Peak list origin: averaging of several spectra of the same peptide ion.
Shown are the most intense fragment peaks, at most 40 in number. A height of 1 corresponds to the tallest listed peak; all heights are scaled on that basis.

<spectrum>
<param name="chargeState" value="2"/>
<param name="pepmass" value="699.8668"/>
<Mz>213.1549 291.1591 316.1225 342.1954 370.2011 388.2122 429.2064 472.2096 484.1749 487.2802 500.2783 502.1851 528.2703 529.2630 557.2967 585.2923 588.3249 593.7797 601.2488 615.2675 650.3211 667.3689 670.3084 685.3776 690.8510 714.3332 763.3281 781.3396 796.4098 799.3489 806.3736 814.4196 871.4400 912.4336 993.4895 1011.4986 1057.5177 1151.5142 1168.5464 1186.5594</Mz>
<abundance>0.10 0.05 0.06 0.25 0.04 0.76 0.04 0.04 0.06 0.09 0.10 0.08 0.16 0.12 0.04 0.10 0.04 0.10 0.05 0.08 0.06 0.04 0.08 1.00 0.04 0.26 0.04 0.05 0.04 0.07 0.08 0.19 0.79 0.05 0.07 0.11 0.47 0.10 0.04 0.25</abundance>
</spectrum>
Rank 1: VLEWGEPTVPSGK
Confidence: confident, 99%
Mods: none | Molecular formula: C64H99N15O20 | Explained intensity: 89%
Identified fragments: 213.1549: b(2), 291.1591: y(3), 316.1225: int. EW, 342.1954: b(3), 370.2011: y(4)-18, 388.2122: y(4), 429.2064: int. LEW, 487.2802: y(5), 500.2783: a(4), 502.1851: int. EWGE, 528.2703: b(4), 529.2630: y(10)^2+, 557.2967: a(5), 585.2923: b(5), 588.3249: y(6), 593.7797: y(11)^2+, 650.3211: y(12)^2+, 667.3689: y(7)-18, 685.3776: y(7), 690.8510: p-18^2+, 714.3332: b(6), 796.4098: y(8)-18, 814.4196: y(8), 871.4400: y(9), 912.4336: b(8), 993.4895: b(9)-18, 1011.4986: b(9), 1057.5177: y(10), 1168.5464: y(11)-18, 1186.5594: y(11)

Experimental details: Species: Zea mays. Fragmentation by CID.